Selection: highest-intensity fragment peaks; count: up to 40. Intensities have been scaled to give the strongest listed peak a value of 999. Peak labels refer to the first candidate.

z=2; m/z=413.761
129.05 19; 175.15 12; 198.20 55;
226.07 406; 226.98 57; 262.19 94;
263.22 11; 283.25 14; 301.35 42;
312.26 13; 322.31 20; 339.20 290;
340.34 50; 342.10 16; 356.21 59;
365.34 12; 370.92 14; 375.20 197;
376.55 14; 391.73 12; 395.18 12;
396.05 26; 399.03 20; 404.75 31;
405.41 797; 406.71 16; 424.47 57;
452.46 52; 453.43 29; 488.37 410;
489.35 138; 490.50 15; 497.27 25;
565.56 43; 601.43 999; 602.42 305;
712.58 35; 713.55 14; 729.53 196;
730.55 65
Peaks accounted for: 175.15: y1 | 262.19: y2 | 375.20: y3 | 488.37: y4 | 601.43: y5 | 301.35: y5++ | 729.53: y6 | 226.07: b2 | 339.20: b3 | 452.46: b4 | 565.56: b5 | 712.58: y6-NH3 | 356.21: y6-H2O++ | 322.31: b3-NH3 | 198.20: a2 | 404.75: parent-H2O++ | 489.35: y4 iso1 | 602.42: y5 iso1 | 713.55: y6-NH3 iso1 | 730.55: y6 iso1
Peptide candidates:
* PQLILSR (confidence 99%)
PTMs: none; Chemical formula: C37H67N11O10; Calculated mass: 825.5072 Da; Intensity explained: 74%; Backbone bonds with an ion: 6 of 6; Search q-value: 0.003; From protein: Polynucleotide 5'-hydroxyl-kinase NOL9 (NOL9, Q5SY16); Position in protein: 25-31; Organism: Homo sapiens; Precursor neutral mass: 825.507 Da; Order not shown by the fragments: none

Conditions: The material is from Homo sapiens. Protease used: trypsin. Spectra were acquired by CID fragmentation; the instrument was LTQ Orbitrap Velos. Expect fragment mass errors of up to 0.5 m/z.